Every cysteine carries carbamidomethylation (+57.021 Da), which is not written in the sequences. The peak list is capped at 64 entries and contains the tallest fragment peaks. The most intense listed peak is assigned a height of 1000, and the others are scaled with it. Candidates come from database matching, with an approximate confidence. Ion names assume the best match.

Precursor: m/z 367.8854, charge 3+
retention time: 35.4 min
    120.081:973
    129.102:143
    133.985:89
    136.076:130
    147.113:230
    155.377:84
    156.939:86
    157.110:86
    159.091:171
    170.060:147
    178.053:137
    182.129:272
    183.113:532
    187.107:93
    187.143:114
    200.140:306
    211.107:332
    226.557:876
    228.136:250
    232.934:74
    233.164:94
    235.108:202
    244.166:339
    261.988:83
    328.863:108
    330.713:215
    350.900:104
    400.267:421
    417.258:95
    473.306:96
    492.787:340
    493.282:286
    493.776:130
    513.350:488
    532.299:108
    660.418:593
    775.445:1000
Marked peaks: y1 +K = 147.113 | y2 +P = 244.166 | y3 +R = 400.267 | y4 +I = 513.350 | y5 +F = 660.418 | y5++ = 330.713 | y6 +D = 775.445 | b2 +VQ = 228.136 | y1-H2O = 129.102 | y8-H2O++ = 492.787 | y8-NH3++ = 493.282 | b2-NH3 = 211.107 | a2 = 200.140 | int(FIR) = 417.258 | Imm-F = 120.081
Possible identities:
#1 VQVDFIRPK, probability 0.99
Monoisotopic mass: 1100.6342 Da; Precursor error: +0.1 ppm; Matched intensity: 61%; Backbone bonds with an ion: 7 of 8; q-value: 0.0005; From protein: Transcription factor (FOMPIDRAFT_1038218, S8DUM3); Precursor neutral mass: 1100.634 Da; Residues the ladder does not order: V1-Q2

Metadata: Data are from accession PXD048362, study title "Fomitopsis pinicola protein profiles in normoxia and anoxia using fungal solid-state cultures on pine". The sample comes from Fomitopsis pinicola. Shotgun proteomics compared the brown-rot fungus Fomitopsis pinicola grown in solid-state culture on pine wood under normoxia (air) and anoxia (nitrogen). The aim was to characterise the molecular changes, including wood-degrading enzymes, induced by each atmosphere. For digestion, trypsin was used. Tandem mass spectra were obtained on Orbitrap Exploris 480.